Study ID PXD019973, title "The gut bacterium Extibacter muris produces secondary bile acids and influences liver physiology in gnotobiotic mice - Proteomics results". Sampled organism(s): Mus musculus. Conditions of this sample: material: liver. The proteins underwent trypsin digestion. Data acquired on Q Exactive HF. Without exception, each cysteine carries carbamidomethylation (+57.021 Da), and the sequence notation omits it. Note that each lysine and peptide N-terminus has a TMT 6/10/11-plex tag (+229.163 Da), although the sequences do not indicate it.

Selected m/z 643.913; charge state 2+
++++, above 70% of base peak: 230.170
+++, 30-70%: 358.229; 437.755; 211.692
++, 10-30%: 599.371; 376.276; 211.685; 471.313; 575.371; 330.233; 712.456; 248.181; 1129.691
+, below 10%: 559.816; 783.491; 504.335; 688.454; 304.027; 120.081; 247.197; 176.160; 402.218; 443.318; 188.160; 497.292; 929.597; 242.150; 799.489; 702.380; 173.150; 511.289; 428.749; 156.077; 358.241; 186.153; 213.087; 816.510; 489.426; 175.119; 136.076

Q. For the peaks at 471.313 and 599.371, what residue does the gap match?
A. gap=128.058; residue=glutamine (Q); residue mass=128.059

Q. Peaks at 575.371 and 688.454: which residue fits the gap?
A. Between the peaks lies a gap of 113.083, matching leucine or isoleucine (L/I), for which the residue mass is 113.084.

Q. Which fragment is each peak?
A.
376.276 y1 +K
504.335 y2 +Q
575.371 y3 +A
688.454 y4 +L
816.510 y5 +Q
929.597 y6 +I
358.229 b1 +Q
471.313 b2 +I
599.371 b3 +Q
712.456 b4 +L
783.491 b5 +A
799.489 y5-NH3
330.233 a1
443.318 a2
230.170 cleaved tag

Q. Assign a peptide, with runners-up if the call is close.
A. QIQLAQK
Estimated probability: 0.99

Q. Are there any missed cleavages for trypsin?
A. None.